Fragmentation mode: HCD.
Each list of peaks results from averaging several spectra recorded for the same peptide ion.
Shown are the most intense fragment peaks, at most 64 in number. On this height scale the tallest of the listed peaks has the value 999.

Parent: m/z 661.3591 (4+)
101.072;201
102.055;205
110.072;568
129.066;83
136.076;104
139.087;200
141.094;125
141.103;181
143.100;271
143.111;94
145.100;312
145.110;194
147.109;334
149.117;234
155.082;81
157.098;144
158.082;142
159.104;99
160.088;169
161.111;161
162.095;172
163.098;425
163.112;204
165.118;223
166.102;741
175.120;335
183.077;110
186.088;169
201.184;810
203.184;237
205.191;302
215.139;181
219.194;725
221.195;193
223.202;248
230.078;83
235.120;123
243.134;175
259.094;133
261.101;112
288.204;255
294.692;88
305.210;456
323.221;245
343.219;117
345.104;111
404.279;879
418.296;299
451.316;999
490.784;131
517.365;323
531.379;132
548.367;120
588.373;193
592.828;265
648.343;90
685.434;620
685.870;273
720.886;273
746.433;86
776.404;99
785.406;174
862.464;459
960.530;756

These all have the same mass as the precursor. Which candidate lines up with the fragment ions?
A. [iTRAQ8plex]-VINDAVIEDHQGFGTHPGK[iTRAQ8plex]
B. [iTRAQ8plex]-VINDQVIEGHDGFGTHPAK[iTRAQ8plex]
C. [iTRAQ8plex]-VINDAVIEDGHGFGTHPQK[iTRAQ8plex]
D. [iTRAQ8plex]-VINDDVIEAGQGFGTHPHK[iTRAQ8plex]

Candidate D, [iTRAQ8plex]-VINDDVIEAGQGFGTHPHK[iTRAQ8plex].

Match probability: 99%
What each peak is: [(101.07, "immonium Q"), (102.06, "immonium E"), (110.07, "immonium H"), (294.69, "y2^2"), (305.21, "whole tag"), (343.22, "y3^2"), (345.10, "internal NDD"), (404.28, "b1"), (451.32, "y1"), (490.78, "y6^2"), (517.37, "b2"), (588.37, "y2"), (592.83, "y8^2"), (648.34, "y9-NH3^2"), (685.43, "y3"), (720.89, "y11^2"), (746.43, "b4"), (776.40, "y12-H2O^2"), (785.41, "y12^2"), (960.53, "b6")]